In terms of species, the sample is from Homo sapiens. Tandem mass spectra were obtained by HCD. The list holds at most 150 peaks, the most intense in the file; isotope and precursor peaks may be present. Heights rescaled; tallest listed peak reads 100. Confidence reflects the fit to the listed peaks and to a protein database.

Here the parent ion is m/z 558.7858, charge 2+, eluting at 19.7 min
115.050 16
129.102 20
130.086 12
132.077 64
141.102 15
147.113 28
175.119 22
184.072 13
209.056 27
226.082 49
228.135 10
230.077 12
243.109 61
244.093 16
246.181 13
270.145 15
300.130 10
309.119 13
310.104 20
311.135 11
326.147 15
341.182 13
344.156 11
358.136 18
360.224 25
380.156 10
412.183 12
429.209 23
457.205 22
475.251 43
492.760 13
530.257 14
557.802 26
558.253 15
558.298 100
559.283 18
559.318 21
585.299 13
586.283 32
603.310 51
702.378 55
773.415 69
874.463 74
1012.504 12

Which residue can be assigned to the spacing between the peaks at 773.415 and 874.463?
Spacing 101.048 -> threonine (T), residue mass 101.048.

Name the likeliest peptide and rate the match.
NQTAVQDNVK [0.99]

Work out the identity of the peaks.
129.102 y1-18, 130.086 y1-17, 147.113 y1, 226.082 b2-17, 228.135 int. VQ, 230.077 int. DN, 243.109 b2, 244.093 int. QD, 246.181 y2, 326.147 b3-18, 344.156 b3, 358.136 int. QDN, 360.224 y3, 457.205 int. VQDN, 475.251 y4, 492.760 y9-18^2, 585.299 y5-18, 586.283 y5-17, 603.310 y5, 702.378 y6, 773.415 y7, 874.463 y8